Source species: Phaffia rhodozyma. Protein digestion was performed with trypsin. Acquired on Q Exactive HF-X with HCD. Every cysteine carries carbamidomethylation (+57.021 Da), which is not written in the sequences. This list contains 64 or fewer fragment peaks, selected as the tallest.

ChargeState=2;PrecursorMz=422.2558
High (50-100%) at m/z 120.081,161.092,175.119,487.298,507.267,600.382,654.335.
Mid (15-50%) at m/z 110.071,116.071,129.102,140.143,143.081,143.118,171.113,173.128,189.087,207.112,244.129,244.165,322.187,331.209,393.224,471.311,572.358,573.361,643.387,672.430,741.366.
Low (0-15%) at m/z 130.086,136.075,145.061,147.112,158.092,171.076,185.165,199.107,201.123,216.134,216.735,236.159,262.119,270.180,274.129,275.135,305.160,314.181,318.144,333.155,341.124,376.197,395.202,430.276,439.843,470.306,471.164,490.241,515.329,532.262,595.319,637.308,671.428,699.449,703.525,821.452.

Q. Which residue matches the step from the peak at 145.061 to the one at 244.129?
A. Peak-to-peak difference 99.068; matches valine (V), residue mass 99.068.

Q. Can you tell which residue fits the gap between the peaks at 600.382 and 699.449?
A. The difference is 99.067, which corresponds to valine (V), residue mass 99.068.

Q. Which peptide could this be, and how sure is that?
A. SGVLGVGVR
How sure: 0.99

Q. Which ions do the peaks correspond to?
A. y5 (487.298); y6 (600.382); y1 (175.119); b3 (244.129); y3 (331.209); y1-NH3 (158.092); y4 (430.276); b2 (145.061); internal GVL (270.180); a3 (216.134); y7 (699.449); y3-NH3 (314.181)

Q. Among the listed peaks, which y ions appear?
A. y1, y3, y4, y5, y6 and y7.

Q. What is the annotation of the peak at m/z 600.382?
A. m/z 600.382 is y6: the last 6 residues (LGVGVR), charge 1+.

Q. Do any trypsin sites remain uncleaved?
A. None were missed.